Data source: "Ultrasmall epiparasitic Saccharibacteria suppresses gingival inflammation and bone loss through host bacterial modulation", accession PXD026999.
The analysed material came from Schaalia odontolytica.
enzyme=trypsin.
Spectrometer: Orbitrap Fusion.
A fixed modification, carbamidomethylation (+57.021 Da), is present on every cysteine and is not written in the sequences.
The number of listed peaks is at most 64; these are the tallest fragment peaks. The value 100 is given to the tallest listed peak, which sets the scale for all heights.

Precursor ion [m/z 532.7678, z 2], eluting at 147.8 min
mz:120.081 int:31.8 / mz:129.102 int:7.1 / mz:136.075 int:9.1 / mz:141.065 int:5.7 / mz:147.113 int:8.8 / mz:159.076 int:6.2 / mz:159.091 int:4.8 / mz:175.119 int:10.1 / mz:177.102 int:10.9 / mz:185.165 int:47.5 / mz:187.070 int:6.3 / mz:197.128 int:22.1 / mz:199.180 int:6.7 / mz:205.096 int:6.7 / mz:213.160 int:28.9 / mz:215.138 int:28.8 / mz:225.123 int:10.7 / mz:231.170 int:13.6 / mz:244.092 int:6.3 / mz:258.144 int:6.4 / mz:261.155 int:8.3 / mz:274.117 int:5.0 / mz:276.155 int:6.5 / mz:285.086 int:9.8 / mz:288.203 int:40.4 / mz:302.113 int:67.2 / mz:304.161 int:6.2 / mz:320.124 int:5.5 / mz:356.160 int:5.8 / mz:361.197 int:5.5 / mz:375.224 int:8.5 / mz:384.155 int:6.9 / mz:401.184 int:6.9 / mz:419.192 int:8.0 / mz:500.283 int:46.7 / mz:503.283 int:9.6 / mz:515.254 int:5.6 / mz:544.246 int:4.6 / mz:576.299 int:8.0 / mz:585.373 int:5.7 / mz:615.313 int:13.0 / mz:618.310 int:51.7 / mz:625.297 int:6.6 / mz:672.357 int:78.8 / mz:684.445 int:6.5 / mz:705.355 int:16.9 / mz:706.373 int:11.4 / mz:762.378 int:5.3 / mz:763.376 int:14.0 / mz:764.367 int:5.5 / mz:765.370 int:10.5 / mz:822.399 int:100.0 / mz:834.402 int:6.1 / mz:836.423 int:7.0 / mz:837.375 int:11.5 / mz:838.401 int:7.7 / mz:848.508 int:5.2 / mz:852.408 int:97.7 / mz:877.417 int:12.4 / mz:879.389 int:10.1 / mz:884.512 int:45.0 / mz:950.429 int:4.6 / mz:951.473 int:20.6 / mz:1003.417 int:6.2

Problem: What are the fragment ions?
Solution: immonium F at 120.081, y1-H2O at 129.102, y1 at 147.113, a2 at 215.138, b2-H2O at 225.123, y2-H2O at 258.144, y2 at 276.155, int(GFD) at 320.124, y3 at 375.224, y4 at 503.283, b5-H2O at 544.246, y5 at 618.310, y6 at 765.370, y7 at 822.399

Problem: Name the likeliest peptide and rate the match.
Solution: ELGFDQVEK (0.99)